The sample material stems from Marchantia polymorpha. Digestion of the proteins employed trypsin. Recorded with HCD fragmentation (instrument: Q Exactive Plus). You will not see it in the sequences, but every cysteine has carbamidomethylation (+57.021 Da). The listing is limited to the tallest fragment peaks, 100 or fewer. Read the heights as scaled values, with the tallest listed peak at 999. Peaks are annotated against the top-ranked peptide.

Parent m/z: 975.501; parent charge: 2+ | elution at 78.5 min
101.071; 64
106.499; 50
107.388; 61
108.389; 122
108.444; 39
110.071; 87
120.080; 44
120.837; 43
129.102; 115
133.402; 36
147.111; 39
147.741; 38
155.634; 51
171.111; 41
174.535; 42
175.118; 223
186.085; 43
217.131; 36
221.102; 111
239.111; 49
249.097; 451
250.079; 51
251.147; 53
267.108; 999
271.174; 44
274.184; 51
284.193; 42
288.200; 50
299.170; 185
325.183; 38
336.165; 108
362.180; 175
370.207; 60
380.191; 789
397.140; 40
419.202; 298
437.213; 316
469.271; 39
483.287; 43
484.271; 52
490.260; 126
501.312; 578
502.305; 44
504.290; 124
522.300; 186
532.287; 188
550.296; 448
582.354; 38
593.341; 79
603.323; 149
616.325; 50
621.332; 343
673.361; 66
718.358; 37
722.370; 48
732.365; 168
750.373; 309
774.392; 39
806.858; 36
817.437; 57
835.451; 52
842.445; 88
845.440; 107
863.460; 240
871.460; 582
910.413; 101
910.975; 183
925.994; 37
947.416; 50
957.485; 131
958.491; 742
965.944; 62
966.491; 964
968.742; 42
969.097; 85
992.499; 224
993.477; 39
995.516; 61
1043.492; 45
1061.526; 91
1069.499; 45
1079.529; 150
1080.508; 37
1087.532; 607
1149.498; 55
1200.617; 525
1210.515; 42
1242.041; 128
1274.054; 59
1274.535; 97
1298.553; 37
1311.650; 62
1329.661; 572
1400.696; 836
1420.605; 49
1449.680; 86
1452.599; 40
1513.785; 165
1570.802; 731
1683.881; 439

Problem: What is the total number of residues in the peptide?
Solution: Residues: 19.

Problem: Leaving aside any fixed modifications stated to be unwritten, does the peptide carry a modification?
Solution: No.

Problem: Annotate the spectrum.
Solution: 175.118 (y1 +R), 288.200 (y2 +L), 501.312 (y5 +GGV), 673.361 (y7 +GD), 871.460 (y9 +PT), 958.491 (y10 +S), 1087.532 (y11 +E), 1200.617 (y12 +L), 1329.661 (y13 +E), 1400.696 (y14 +A), 1513.785 (y15 +L), 1570.802 (y16 +G), 1683.881 (y17 +L), 842.445 (y17^2+), 910.975 (y18^2+ +H), 267.108 (b2 +EH), 380.191 (b3 +L), 437.213 (b4 +G), 550.296 (b5 +L), 621.332 (b6 +A), 750.373 (b7 +E), 863.460 (b8 +L), 992.499 (b9 +E), 1079.529 (b10 +S), 1449.680 (b14), 271.174 (y2-NH3), 1311.650 (y13-H2O), 249.097 (b2-H2O), 362.180 (b3-H2O), 419.202 (b4-H2O), 532.287 (b5-H2O), 603.323 (b6-H2O), 732.365 (b7-H2O), 845.440 (b8-H2O), 1061.526 (b10-H2O), 239.111 (a2), 522.300 (a5), 593.341 (a6), 966.491 (prec-H2O^2+), 251.147 (int HL), 284.193 (int LGL), 110.071 (immonium H)

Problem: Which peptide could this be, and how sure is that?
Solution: EHLGLAELESPTGDGGVLR [0.99]
Likely interfering peptide: IGQLAVGGAGGNPFLGQSM[+15.9949]GQQSDHSM[+15.9949]HTADVIDSEVR, 4+, precursor 975.46. Ions: 171.111 (b2), 274.184 (y2), 299.170 (b3), 483.287 (b5), 490.260 (y4), 817.437 (y7)